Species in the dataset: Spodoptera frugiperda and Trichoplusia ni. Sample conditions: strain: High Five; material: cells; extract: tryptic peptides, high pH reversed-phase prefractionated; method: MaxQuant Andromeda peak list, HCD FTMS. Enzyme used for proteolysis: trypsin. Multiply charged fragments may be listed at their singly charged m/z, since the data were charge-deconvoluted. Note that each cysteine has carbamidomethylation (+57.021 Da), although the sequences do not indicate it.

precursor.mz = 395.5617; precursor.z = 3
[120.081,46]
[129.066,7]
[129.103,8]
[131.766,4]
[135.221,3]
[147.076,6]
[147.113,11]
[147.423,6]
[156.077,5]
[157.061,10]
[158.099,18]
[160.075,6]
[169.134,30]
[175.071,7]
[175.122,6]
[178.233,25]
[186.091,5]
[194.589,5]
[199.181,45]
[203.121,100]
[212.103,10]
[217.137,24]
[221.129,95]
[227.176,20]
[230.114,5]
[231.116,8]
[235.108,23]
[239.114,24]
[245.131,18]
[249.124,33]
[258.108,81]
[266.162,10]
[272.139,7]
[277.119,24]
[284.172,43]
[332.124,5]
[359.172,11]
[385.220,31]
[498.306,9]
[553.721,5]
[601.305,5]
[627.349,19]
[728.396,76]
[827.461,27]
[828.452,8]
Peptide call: LLMVTEITHK (prob. 0.99)
Molecular formula: C53H93N13O15S | Share of listed intensity explained: 31% | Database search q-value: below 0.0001 | Observed mass: 1183.663 Da
Fragment ions:
[120.081,46] <unassigned>
[129.066,7] <unassigned>
[129.103,8] <y1-H2O+>
[131.766,4] <unassigned>
[135.221,3] <unassigned>
[147.076,6] <unassigned>
[147.113,11] <y1+>
[147.423,6] <unassigned>
[156.077,5] <unassigned>
[157.061,10] <unassigned>
[158.099,18] <unassigned>
[160.075,6] <unassigned>
[169.134,30] <unassigned>
[175.071,7] <unassigned>
[175.122,6] <unassigned>
[178.233,25] <unassigned>
[186.091,5] <unassigned>
[194.589,5] <unassigned>
[199.181,45] <a2+>
[203.121,100] <unassigned>
[212.103,10] <unassigned>
[217.137,24] <unassigned>
[221.129,95] <unassigned>
[227.176,20] <b2+>
[230.114,5] <unassigned>
[231.116,8] <unassigned>
[235.108,23] <unassigned>
[239.114,24] <unassigned>
[245.131,18] <unassigned>
[249.124,33] <unassigned>
[258.108,81] <unassigned>
[266.162,10] <y2-H2O+>
[272.139,7] <unassigned>
[277.119,24] <unassigned>
[284.172,43] <y2+>
[332.124,5] <unassigned>
[359.172,11] <unassigned>
[385.220,31] <y3+>
[498.306,9] <y4+>
[553.721,5] <unassigned>
[601.305,5] <unassigned>
[627.349,19] <y5+>
[728.396,76] <y6+>
[827.461,27] <y7+>
[828.452,8] <unassigned>